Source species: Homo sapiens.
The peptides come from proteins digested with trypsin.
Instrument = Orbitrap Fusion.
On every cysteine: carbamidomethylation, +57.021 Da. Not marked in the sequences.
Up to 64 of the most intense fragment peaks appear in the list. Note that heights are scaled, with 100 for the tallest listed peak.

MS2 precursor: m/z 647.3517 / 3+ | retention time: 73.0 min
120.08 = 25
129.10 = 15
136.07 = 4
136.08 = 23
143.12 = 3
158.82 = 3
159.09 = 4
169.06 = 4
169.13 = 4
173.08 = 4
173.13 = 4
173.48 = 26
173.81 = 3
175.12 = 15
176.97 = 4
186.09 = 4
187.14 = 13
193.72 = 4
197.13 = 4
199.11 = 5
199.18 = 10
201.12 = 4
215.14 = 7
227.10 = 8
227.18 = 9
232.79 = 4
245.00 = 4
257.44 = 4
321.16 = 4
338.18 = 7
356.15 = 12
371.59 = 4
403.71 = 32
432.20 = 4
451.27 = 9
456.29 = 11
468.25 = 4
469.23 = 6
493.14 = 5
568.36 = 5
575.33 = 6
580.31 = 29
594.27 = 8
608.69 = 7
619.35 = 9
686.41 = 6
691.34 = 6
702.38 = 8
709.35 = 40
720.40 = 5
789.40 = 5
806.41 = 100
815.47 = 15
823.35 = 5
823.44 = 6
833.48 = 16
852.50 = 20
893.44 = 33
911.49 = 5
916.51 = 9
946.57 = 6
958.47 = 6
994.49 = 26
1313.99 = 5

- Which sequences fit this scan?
  ITLKETFLTSPEELYR
Confidence: 0.99
Other candidates: n/a

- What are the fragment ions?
  m/z 120.08: F immonium
m/z 136.08: Y immonium
m/z 175.12: y1
m/z 187.14: a2
m/z 197.13: b2-H2O
m/z 199.11: PE-CO internal
m/z 215.14: b2
m/z 227.10: PE internal
m/z 321.16: y2-NH3
m/z 338.18: y2
m/z 356.15: PEE internal
m/z 403.71: y6++
m/z 451.27: y3
m/z 469.23: PEEL internal
m/z 580.31: y4
m/z 686.41: b6
m/z 691.34: y5-H2O
m/z 709.35: y5
m/z 806.41: y6
m/z 815.47: b7-H2O
m/z 833.48: b7
m/z 893.44: y7
m/z 946.57: b8
m/z 994.49: y8

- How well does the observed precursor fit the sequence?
  Calculated m/z 647.3507 implies an error of +1.6 ppm.

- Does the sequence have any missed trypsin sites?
  1 missed: after K4.

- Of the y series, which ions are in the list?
  y1, y2, y3, y4, y5, y6, y7 and y8.